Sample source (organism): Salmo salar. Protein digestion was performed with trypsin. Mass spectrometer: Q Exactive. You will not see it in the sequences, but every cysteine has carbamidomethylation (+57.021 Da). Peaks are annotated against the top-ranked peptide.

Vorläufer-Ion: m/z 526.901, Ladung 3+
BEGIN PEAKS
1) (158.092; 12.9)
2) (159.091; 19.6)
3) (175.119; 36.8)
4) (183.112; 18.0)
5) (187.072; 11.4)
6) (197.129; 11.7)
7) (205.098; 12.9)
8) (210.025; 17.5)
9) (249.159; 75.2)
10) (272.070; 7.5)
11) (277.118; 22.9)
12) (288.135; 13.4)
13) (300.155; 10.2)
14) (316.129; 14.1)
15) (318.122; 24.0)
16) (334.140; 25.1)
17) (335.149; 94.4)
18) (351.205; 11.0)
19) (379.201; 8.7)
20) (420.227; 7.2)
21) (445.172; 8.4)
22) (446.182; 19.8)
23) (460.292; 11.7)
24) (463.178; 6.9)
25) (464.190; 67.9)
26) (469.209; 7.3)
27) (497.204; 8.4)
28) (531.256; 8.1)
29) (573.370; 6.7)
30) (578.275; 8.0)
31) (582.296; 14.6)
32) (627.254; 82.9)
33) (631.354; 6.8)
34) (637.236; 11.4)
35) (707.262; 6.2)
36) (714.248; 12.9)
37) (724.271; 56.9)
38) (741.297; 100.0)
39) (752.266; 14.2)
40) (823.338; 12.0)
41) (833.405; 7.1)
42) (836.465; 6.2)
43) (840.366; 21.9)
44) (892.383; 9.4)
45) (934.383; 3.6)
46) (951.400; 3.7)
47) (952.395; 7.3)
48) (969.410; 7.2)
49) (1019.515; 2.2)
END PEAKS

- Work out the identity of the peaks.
  175.119,y1
335.149,y2
464.190,y3
627.254,y4
741.297,y5
840.366,y6
969.410,y7
158.092,y1-17
318.122,y2-17
446.182,y3-18
724.271,y5-17
823.338,y6-17
951.400,y7-18
249.159,a2
187.072,int EG
205.098,int GF
277.118,int FE
300.155,int IEG
316.129,int EGF-18
334.140,int EGF
463.178,int EGFE

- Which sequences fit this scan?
  YIEGFEVNYECR
ID confidence: 0.99

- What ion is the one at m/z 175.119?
  mz=175.119; ion=y1; description=the last residue (R), charge 1+